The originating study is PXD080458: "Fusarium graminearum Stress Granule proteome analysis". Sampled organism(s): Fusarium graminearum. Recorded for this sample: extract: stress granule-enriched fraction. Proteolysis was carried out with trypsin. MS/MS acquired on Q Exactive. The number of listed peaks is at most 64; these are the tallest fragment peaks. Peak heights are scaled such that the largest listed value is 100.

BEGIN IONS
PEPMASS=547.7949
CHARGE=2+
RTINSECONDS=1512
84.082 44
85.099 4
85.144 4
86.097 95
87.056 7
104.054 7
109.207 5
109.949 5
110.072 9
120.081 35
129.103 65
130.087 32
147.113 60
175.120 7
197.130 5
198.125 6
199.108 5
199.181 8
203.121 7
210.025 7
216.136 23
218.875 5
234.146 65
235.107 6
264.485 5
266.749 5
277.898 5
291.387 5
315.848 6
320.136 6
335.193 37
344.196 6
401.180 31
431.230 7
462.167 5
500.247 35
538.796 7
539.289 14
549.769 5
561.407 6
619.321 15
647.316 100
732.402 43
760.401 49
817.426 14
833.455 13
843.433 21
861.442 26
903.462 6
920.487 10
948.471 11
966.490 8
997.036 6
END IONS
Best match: REDVFITSK
Probability correct: 0.99
Molecular formula: C48H79N13O16 | Theoretical neutral mass: 1093.5768 Da | Organism: Gibberella zeae
Matched peaks: imm. K-NH3 84.082 | imm. L/I 86.097 | imm. F 120.081 | y1-H2O 129.103 | y1-NH3 130.087 | y1 147.113 | y2-H2O 216.136 | y2 234.146 | y3 335.193 | b3 401.180 | b7++ 431.230 | b4 500.247 | precursor-H2O++ 538.796 | precursor-NH3++ 539.289 | a5 619.321 | b5 647.316 | a6 732.402 | b6 760.401 | a7 833.455 | b7-H2O 843.433 | b7 861.442 | a8 920.487 | b8 948.471